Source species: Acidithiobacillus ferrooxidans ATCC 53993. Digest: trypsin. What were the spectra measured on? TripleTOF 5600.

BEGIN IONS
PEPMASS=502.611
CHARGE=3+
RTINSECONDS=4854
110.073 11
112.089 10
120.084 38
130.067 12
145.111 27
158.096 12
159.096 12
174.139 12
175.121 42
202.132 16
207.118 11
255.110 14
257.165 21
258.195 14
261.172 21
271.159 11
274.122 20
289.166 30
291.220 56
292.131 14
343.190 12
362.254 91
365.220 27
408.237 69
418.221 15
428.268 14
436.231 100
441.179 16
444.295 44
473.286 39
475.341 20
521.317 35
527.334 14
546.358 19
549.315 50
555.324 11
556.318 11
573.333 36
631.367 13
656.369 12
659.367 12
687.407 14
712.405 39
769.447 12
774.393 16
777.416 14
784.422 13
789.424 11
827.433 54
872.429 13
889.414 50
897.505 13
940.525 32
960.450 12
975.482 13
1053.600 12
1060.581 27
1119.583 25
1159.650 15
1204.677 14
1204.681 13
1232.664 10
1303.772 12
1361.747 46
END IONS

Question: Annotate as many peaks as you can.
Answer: y1 = 175.12, y4 = 444.30, y5 = 573.33, y6 2+ = 365.22, b1 = 202.13, b2 = 289.17, b3 = 436.23, b4 = 549.32, b6 = 777.42, b9 = 1119.58, b10 = 1232.66, y2-NH3 = 257.17, y5-H2O = 555.32, y5-NH3 = 556.32, y6-NH3 = 712.41, y7-NH3 = 827.43, y8-NH3 = 940.53, y9-NH3 = 1053.60, b3-H2O = 418.22, a2 = 261.17, a3 = 408.24, a4 = 521.32, a10 = 1204.68

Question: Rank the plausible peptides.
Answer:
1. [iTRAQ4plex]-GSFLIDREGIVR, highly likely

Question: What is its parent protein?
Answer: Thioredoxin peroxidase (DN052_02080, A0A2W1KHJ0), residues 127 to 138.

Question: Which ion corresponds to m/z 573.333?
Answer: Ion: y5. m/z: 573.333. Corresponds to the last 5 residues (EGIVR), charge 1+.

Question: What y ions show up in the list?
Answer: y1, y4, y5 and y6.

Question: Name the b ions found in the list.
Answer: b1, b2, b3, b4, b6, b9 and b10.